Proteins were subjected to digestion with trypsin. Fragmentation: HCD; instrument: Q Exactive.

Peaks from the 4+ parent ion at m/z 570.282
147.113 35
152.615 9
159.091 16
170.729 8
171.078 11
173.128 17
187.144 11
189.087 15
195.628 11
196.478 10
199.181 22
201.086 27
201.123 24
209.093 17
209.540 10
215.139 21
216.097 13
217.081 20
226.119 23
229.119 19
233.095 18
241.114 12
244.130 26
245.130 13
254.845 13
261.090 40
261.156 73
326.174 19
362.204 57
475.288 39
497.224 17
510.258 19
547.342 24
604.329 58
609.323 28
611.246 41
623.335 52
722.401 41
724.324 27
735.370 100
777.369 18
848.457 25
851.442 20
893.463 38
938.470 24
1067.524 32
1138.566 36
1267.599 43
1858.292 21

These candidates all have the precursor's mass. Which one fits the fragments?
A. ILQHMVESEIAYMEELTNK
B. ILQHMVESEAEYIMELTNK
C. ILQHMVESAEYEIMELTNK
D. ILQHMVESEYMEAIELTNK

Answer: B
Matched b and y ion counts: 10 for A, 14 for B, 12 for C and 10 for D.

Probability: 0.99
Peak assignments: y1 147.113 | y2 261.156 | y3 362.204 | y4 475.288 | y5 604.329 | y6 735.370 | y7 848.457 | b5 623.335 | b6 722.401 | b7 851.442 | b8 938.470 | b9 1067.524 | b10 1138.566 | b11 1267.599 | y2-NH3 244.130 | a2 199.181 | internal LT-CO 187.144 | internal ES-CO 189.087 | internal EA 201.086 | internal VE-CO 201.123 | internal LT 215.139 | internal TN 216.097 | internal ES 217.081 | internal VE 229.119 | internal ME-CO 233.095 | internal ME 261.090